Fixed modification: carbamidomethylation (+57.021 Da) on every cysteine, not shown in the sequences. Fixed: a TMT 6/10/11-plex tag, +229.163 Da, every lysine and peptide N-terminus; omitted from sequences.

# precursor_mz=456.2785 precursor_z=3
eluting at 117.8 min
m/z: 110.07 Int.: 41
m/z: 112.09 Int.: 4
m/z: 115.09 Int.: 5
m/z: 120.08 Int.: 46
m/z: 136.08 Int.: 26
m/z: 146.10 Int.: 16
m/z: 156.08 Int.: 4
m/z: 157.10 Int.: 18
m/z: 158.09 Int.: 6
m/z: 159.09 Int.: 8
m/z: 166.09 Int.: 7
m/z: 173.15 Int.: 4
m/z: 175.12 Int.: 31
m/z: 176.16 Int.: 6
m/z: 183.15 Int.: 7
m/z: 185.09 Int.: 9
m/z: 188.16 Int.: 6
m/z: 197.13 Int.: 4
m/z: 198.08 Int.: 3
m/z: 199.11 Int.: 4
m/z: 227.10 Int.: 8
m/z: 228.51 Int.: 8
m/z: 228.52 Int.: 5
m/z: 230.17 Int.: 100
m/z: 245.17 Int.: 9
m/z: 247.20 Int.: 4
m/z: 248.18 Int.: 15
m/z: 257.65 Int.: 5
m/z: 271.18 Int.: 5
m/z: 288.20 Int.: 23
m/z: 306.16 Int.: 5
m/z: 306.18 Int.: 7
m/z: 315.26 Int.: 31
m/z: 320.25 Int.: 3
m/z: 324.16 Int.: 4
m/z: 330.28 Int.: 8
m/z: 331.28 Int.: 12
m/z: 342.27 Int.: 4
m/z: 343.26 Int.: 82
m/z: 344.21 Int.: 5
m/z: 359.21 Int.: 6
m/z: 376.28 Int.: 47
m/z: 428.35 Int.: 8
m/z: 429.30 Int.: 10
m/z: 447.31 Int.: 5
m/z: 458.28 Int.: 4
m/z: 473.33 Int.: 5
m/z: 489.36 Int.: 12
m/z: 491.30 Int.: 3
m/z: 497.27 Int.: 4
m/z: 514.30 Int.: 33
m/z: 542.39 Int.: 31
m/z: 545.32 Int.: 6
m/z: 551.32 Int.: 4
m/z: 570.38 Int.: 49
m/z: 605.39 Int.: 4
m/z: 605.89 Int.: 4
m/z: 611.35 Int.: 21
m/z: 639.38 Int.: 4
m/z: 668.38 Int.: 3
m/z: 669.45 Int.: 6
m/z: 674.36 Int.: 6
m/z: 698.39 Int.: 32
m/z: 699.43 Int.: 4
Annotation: y1 (175.12) | y2 (288.20) | y4 (514.30) | y4²⁺ (257.65) | y5 (611.35) | y5²⁺ (306.18) | y6 (698.39) | b1 (343.26) | b3 (570.38) | b4 (669.45) | y1-NH3 (158.09) | y2-NH3 (271.18) | y4-NH3 (497.27) | a1 (315.26) | a2 (429.30) | a3 (542.39) | SP-CO internal (157.10) | SP internal (185.09) | PE-CO internal (199.11) | PE internal (227.10) | PPE internal (324.16) | imm. R-NH3 (112.09) | cleaved tag (230.17)
Candidate sequences:
1. INLVSPPELR (99%)
Chemical formula: C59[13C]4H108N15[15N]O17
Precursor mass error: -3.4 ppm
Matched intensity: 58%
Cleavages seen: 7 of 9
From protein: Multifunctional protein URA2 (URA2, P07259)
Position in protein: 2088-2097
Species: Saccharomyces cerevisiae
Stretches of unproven order: N2-L3, P7-E8

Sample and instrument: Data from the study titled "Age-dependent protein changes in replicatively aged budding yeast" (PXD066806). The sample analysed here came from Saccharomyces cerevisiae. The study asks which nuclear proteins change in abundance in the earliest stages of replicative aging in budding yeast. Nuclei from young daughter cells (about 0-2 generations) and moderately aged mother cells (about 6-7 generations) from mini-chemostat aging devices were compared by TMT proteomics, with 5 biological replicates per group multiplexed together. The sample: strain: BY4743 (diploid); material: isolated nuclei. The protease here was trypsin. Data were collected on Q Exactive.